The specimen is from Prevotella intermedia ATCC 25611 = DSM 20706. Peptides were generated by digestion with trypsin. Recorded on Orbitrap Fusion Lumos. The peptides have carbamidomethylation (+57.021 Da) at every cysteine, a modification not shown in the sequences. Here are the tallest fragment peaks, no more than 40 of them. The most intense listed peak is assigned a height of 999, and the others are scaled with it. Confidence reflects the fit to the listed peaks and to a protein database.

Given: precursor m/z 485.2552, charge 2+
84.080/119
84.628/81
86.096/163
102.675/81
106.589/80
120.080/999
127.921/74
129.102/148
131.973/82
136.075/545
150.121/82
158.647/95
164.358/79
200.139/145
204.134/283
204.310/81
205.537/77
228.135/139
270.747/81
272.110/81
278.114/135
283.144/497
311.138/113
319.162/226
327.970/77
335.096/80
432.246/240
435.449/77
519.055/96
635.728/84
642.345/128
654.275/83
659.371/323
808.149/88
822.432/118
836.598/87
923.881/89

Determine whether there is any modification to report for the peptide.
No modification to report.

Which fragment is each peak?
y2 204.134; y3 319.162; y4 432.246; y6 659.371; y7 822.432; b2 311.138; y1-H2O 129.102; y6-NH3 642.345; a2 283.144; int(NI-CO) 200.139; int(NI) 228.135; int(YN) 278.114; imm. K-NH3 84.080; imm. L/I 86.096; imm. F 120.080; imm. Y 136.075

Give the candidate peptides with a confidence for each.
FYNIIDGK, almost certain, 99%

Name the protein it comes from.
TonB-dependent receptor (CUB97_05150, A0A2M8M922), residues 468 to 475 (shared; other genes: 6).

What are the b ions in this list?
b2.